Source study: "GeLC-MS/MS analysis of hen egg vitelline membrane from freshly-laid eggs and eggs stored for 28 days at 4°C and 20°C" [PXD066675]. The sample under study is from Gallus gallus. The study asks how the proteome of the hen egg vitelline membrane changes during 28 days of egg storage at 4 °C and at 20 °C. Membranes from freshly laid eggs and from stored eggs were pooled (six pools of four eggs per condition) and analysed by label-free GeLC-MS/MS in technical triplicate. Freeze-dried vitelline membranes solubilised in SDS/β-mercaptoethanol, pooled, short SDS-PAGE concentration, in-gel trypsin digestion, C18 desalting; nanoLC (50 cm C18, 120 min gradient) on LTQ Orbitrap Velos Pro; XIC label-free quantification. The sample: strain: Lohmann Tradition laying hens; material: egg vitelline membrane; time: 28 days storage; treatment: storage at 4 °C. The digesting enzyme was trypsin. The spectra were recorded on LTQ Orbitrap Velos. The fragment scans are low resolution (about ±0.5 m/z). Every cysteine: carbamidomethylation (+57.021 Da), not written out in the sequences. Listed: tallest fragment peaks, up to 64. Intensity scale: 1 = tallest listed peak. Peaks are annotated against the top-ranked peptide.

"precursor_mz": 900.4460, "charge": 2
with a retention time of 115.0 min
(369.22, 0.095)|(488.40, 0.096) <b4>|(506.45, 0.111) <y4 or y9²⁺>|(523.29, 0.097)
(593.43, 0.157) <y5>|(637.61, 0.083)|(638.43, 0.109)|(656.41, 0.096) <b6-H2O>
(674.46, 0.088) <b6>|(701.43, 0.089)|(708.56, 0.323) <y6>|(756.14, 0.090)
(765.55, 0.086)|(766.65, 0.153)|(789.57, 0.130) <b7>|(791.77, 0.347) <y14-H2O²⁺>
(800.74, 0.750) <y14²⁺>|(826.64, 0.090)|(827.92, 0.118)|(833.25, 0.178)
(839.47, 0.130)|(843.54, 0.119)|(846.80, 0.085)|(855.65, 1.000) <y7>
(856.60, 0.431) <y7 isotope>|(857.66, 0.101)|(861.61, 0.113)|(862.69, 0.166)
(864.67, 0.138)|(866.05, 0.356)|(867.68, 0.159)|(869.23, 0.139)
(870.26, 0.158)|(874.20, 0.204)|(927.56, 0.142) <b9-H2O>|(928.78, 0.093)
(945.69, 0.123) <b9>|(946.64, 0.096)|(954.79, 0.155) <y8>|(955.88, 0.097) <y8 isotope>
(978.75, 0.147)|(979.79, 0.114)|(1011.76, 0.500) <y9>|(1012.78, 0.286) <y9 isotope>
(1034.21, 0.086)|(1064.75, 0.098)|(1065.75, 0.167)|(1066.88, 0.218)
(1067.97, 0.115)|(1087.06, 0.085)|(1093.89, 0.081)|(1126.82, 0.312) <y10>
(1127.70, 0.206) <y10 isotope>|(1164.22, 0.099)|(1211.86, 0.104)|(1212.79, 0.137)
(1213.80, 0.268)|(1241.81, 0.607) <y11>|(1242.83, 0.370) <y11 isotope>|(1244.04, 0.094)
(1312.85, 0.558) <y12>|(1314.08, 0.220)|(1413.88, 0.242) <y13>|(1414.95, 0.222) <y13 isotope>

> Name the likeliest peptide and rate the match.
LSWTADDGVFDSFVLK (prob. 0.99)